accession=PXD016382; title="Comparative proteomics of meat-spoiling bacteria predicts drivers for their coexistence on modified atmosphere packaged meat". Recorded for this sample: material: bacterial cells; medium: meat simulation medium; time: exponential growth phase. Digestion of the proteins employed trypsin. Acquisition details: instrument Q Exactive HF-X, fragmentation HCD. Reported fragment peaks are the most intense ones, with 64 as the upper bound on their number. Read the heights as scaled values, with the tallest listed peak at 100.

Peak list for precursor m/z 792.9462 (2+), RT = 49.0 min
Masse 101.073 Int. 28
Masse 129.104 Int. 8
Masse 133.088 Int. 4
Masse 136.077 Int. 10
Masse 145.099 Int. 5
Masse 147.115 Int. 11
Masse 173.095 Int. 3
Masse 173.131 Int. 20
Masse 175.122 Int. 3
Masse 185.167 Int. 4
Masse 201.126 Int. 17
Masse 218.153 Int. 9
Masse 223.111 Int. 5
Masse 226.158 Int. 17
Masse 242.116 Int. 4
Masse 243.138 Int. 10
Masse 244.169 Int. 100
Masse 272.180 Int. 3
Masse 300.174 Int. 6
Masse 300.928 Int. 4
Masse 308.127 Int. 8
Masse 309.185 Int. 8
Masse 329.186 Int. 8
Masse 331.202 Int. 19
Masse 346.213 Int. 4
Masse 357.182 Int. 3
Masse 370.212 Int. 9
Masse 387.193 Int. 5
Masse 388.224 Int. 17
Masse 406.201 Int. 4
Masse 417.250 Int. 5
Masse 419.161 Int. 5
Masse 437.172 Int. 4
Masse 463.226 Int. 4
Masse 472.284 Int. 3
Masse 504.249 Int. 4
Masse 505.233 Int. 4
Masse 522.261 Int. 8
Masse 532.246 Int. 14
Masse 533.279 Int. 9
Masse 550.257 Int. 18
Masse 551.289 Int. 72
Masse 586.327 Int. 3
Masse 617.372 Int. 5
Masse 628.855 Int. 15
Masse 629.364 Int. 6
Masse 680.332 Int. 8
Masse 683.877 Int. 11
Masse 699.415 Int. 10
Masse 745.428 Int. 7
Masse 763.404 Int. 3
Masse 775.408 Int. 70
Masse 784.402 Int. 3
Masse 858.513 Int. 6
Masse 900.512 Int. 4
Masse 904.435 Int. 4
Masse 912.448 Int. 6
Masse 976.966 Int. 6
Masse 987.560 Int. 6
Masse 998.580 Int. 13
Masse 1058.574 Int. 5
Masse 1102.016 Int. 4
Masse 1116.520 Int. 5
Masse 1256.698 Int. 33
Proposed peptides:
1. SLQPTAEIQSLAAQK: 0.98
Mods: none
Elemental formula: C68H117N19O24
Calculated monoisotopic mass: 1583.8519 Da
Error: +16.4 ppm
Share of listed intensity explained: 25%
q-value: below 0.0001
Observed mass: 1583.878 Da
Order not shown by the fragments: S1-L2, P4-A6, S10-L11, A13-Q14
Fragment matches: 147.12 (y1+ +K) | 346.21 (y3+ +AQ) | 417.25 (y4+ +A) | 617.37 (y6+ +SL) | 745.43 (y7+ +Q) | 858.51 (y8+ +I) | 987.56 (y9+ +E) | 1256.70 (y12+ +PTA) | 628.86 (y12++) | 201.13 (b2+ +SL) | 329.19 (b3+ +Q) | 129.10 (y1-H2O+) | 683.88 (y13-H2O++) | 173.13 (a2+) | 101.07 (imm Q)